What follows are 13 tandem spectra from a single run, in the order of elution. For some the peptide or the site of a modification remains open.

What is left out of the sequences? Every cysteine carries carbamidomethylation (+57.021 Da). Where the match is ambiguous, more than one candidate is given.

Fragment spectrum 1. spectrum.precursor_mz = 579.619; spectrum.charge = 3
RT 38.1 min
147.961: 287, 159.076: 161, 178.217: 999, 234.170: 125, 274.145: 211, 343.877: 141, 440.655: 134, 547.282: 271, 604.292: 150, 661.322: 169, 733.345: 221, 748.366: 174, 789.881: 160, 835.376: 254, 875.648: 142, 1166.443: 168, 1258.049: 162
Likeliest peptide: SAISK(gg)TAESSGGPSTSR, high
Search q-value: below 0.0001 | Measured neutral mass: 1735.835 Da | Stretches of unproven order: S1-A2, S4-E8, P13-R17
Fragment ions: b2 159.08 | y5++ 274.15 | y5 547.28 | y7 661.32 | y14++ 733.35 | y8 748.37 | y15++ 789.88 | y9 835.38

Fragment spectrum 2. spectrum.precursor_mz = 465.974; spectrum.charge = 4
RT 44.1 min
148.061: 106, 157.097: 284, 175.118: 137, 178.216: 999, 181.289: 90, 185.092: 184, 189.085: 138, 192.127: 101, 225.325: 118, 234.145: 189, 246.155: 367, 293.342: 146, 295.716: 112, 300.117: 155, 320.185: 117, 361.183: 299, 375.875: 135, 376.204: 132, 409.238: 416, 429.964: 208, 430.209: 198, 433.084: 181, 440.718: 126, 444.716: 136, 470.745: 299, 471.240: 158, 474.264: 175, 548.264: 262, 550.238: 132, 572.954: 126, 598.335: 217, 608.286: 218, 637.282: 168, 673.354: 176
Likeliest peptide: SPSDEYK(gg)DNLHQVSK, high
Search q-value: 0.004 | Measured neutral mass: 1859.867 Da | Stretches of unproven order: S1-P2, S3-E5, Y6-K7, D8-L10, H11-V13, S14-K15
Fragment ions: a2 157.10 | b2 185.09 | y2 234.15 | y8++ 470.75 | y5 598.34 | y10++ 673.35

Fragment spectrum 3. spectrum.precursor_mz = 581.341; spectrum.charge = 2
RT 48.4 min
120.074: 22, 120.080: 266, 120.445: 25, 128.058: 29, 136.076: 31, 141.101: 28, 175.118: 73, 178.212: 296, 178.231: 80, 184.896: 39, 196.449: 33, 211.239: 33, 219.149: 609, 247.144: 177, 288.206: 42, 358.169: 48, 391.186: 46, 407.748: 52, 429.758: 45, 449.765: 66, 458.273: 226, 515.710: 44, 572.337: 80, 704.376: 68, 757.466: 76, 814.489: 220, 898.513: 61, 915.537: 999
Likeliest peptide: FVTGNK(gg)ILR, very high
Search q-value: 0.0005 | Measured neutral mass: 1160.667 Da | Stretches of unproven order: F1-V2, N5-I7
Fragment ions: imm F 120.08 | y1 175.12 | a2 219.15 | b2 247.14 | y2 288.21 | y6++ 407.75 | y7++ 458.27 | precursor-H2O++ 572.34 | y5 757.47 | y6 814.49 | y7-NH3 898.51 | y7 915.54

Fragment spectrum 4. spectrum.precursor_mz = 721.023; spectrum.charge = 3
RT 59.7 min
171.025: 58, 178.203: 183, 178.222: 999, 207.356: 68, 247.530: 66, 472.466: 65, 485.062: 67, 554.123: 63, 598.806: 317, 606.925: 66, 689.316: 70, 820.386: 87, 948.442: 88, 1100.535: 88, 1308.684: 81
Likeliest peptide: SDKLPEEMGLLQGSSGDK(gg)R, low
Measured neutral mass: 2160.047 Da
Fragment ions: b11-NH3++ 598.81 | y7 820.39 | y8 948.44 | b10 1100.54

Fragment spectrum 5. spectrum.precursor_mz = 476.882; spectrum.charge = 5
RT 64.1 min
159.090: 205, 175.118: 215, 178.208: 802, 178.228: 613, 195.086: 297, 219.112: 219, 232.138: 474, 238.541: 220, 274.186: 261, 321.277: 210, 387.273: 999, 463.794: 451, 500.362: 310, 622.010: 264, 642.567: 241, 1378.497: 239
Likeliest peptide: GHTVLK(gg)IHLPAKEENVILVR, low; GHTVLKIHLPAK(gg)EENVILVR, very low
Too few site-determining ions to place the modification firmly.
Measured neutral mass: 2379.374 Da
Fragment ions (best match): y1 175.12 | b2 195.09 | y2 274.19 | y3 387.27 | y4 500.36

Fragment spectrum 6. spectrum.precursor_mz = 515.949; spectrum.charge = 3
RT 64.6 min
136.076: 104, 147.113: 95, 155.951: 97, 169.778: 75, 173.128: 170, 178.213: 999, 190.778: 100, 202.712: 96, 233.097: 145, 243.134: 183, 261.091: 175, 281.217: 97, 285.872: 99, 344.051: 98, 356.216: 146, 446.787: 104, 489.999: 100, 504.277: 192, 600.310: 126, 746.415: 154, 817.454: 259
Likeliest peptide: MELLEIAK(gg)TNAAK, high
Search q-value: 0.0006 | Measured neutral mass: 1544.825 Da | Stretches of unproven order: M1-E2, L3-I6, T9-A12
Fragment ions: y1 147.11 | a2 233.10 | b2 261.09 | internal-ELL 356.22 | y5 504.28 | y6 746.42 | y7 817.45

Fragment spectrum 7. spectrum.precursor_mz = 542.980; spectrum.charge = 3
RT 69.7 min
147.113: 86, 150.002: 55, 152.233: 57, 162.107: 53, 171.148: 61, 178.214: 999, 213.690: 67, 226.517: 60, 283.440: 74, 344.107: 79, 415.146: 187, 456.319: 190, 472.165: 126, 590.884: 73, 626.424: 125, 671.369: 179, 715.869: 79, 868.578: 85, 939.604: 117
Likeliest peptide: VSMEVAAAK(gg)GLPVLK, high
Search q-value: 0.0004 | Measured neutral mass: 1625.918 Da | Stretches of unproven order: V1-E4, V5-A7, G10-L11, P12-L14
Fragment ions: y1 147.11 | y4 456.32 | y11++ 590.88 | y6 626.42 | y7 868.58 | y8 939.60

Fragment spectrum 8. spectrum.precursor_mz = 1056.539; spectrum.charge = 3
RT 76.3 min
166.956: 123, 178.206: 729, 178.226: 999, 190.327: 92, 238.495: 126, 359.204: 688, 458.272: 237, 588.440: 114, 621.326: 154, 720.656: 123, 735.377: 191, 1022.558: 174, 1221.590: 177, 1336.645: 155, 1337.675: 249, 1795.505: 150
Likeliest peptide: VQGPK(gg)GLVEPVDVVDNADGTQTVNYVPSR, low
Measured neutral mass: 3166.595 Da
Fragment ions: y3 359.20 | y4 458.27 | y5 621.33 | y6 735.38 | b9 1022.56 | y12 1336.65

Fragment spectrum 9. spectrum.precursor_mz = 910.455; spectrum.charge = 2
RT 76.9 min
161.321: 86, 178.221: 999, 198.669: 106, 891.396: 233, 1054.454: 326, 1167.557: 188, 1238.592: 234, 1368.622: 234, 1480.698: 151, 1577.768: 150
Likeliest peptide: K(gg)PLEALYGYDYFAR, high
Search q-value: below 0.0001 | Measured neutral mass: 1818.895 Da | Stretches of unproven order: L3-E4, G8-R14
Fragment ions: y7 891.40 | y8 1054.45 | y9 1167.56 | y10 1238.59 | y12 1480.70 | y13 1577.77

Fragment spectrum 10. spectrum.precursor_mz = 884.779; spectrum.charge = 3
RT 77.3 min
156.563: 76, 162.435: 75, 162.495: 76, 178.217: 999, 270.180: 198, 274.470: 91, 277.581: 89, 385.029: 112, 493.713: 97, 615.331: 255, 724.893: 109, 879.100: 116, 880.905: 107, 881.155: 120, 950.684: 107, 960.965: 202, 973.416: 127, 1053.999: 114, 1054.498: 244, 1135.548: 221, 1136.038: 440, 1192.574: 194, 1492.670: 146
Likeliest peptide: LGVLYWK(gg)LDADKYENDPELEK, moderate; LGVLYWKLDADK(gg)YENDPELEK, very low
Too few site-determining ions to place the modification firmly.
Measured neutral mass: 2651.315 Da
Fragment ions (best match): b3 270.18 | y5 615.33 | precursor-NH3+++ 879.10 | y15++ 960.97 | y16++ 1054.00 | y16++ 13C 1054.50 | y17++ 1135.55

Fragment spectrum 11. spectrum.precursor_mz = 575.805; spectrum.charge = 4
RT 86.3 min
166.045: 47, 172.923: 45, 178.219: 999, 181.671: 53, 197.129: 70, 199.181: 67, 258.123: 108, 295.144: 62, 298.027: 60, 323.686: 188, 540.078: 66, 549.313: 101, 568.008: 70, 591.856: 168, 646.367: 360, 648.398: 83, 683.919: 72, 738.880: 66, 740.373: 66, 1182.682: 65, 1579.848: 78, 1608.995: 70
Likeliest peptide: AWLK(gg)EHVEPVFGFPQFVR, low
Measured neutral mass: 2299.191 Da
Fragment ions: b2 258.12 | y5++ 323.69 | y4 549.31 | y5 646.37

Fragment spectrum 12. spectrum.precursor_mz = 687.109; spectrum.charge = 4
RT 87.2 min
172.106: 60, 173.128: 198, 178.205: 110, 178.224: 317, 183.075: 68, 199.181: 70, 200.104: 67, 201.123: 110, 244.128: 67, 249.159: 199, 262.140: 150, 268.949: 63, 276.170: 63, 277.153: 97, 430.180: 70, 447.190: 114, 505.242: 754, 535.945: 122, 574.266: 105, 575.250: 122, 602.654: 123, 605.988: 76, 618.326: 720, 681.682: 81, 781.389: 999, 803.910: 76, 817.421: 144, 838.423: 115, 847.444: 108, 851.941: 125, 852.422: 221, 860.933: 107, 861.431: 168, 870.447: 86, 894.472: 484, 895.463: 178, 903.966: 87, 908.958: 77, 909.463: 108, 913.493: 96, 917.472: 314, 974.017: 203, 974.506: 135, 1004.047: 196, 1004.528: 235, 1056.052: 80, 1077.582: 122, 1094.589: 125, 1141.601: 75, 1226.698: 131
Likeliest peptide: QAYTQFGGK(gg)RPFGVSLLYIGWDK, high
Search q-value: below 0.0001 | Measured neutral mass: 2744.407 Da | Stretches of unproven order: Q1-A2, Y3-T4, G7-V14, S15-L16, G20-W21, D22-K23
Fragment ions: a2 172.11 | internal-SL-CO 173.13 | b2-NH3 183.08 | b2 200.10 | internal-SL 201.12 | y2-H2O 244.13 | internal-LY-CO 249.16 | y2 262.14 | internal-LY 277.15 | b4-NH3 447.19 | y4 505.24 | b5-H2O 574.27 | b5-NH3 575.25 | y5 618.33 | y6 781.39 | b14-H2O++ 817.42 | b15-H2O++ 860.93 | b15-NH3++ 861.43 | y7 894.47 | b16-H2O++ 917.47 | b17-H2O++ 974.02 | b17-NH3++ 974.51 | y17++ 1004.05 | b18-NH3++ 1056.05 | y18++ 1077.58 | y9 1094.59 | y19++ 1141.60

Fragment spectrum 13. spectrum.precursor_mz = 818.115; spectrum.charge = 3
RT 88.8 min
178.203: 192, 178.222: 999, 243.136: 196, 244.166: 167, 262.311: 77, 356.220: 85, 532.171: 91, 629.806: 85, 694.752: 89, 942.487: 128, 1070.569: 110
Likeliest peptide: LEILEK(gg)GLATSLQNDLQEVPK, low
Measured neutral mass: 2451.323 Da
Fragment ions: b2 243.14 | y2 244.17 | b3 356.22 | y8 942.49

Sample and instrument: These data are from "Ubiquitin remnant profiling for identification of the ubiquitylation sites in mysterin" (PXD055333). The sample originates from Homo sapiens. Sample details: strain: HEK293T; material: cells; extract: K-ε-GG ubiquitin remnant peptide enrichment. Enzyme: trypsin. MS instrument: Orbitrap Fusion Lumos | fragmentation: HCD.